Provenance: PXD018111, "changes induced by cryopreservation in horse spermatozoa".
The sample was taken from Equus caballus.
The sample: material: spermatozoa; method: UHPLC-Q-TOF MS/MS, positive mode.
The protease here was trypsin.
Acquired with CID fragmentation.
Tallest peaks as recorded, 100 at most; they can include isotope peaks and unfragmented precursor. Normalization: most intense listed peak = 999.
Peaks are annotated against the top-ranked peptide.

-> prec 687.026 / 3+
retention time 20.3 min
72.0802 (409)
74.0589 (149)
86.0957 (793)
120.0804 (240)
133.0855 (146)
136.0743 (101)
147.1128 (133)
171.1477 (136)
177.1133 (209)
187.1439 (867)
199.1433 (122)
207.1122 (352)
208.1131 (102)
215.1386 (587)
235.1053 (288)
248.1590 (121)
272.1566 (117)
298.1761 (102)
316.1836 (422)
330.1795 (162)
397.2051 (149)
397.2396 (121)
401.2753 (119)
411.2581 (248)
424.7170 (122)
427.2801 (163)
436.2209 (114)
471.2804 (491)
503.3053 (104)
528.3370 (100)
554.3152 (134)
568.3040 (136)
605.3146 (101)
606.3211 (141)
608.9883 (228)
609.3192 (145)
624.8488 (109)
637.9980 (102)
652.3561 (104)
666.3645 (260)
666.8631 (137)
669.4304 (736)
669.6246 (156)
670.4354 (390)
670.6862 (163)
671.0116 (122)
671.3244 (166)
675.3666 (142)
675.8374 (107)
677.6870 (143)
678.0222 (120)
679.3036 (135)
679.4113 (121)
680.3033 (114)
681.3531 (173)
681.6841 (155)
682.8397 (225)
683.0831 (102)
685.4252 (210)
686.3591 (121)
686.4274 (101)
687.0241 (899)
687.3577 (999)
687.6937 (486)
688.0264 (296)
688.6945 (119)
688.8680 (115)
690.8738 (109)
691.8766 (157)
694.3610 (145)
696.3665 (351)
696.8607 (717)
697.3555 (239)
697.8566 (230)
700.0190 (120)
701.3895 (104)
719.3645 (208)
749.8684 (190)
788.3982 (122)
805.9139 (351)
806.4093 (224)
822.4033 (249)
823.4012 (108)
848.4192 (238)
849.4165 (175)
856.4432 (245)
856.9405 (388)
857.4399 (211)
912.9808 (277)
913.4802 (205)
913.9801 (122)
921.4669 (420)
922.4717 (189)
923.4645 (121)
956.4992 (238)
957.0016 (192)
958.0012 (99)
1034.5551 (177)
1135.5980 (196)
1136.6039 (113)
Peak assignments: 147.1128 y1, 74.0589 y1^2+, 397.2051 y3, 805.9139 y14^2+, 856.4432 y15^2+, 912.9808 y16^2+, 608.9883 y16^3+, 956.4992 y17^2+, 637.9980 y17^3+, 235.1053 b2, 330.1795 b3-H2O, 207.1122 a2, 681.3531 precursor-NH3^3+, 687.0241 precursor^3+, 72.0802 V immonium, 86.0957 L/I immonium, 120.0804 F immonium, 136.0743 Y immonium, 208.1131 a2 M+1, 609.3192 y16^3+ M+1, 681.6841 precursor-NH3^3+ M+1, 687.3577 precursor^3+ M+1, 687.6937 precursor^3+ M+2, 688.0264 precursor^3+ M+3, 806.4093 y14^2+ M+1, 856.9405 y15^2+ M+1, 857.4399 y15^2+ M+2, 913.4802 y16^2+ M+1, 913.9801 y16^2+ M+2, 957.0016 y17^2+ M+1
Sequence: FSLTLNTNHGHILVDYSK - 90%
Formula: C93H143N25O28; Share of listed intensity explained: 39%; Bond coverage: 6 of 17; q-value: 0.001; Organism: Equus caballus